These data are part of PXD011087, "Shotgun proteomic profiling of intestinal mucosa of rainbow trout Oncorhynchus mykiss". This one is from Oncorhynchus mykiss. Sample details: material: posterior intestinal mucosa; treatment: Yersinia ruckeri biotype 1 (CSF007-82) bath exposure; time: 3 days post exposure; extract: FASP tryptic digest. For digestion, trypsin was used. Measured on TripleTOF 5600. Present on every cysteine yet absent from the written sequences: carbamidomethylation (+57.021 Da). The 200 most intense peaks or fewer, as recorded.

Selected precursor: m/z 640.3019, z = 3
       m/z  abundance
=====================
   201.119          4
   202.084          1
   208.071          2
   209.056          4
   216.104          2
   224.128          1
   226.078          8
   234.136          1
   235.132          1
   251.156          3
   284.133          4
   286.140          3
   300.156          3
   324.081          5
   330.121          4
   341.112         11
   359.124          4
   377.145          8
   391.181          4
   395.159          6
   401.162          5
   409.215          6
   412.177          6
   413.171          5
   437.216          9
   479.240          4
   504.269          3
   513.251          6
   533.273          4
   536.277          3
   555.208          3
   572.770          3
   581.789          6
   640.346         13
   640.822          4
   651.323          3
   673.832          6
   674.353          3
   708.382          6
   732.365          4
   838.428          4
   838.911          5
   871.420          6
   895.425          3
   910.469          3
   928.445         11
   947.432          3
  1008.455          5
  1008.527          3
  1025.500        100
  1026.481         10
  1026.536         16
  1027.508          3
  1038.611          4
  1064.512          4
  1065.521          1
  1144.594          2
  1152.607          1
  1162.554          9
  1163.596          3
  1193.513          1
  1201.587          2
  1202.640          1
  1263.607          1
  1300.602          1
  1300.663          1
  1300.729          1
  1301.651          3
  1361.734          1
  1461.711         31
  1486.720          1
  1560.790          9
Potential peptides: {"ENDVDAIHPGYGFLSER": "99%"}
Modified residues: none
Precursor mass error: -1.0 ppm
Matched intensity: 57%
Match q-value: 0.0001
Ion assignments:
1025.50 y9
1461.71 y13
928.45 y8
341.11 b3-H2O
1560.79 y14
1162.55 y10
226.08 b2-H2O
513.25 y9++
581.79 y10++
708.38 y6
673.83 y12++
871.42 y7
401.16 internal-DVDA
1008.46 y9-NH3
359.12 b3
504.27 y4
300.16 internal-DAI
895.43 y16++
286.14 internal-VDA
555.21 b5-H2O
572.77 y10-H2O++
1193.51 b11-H2O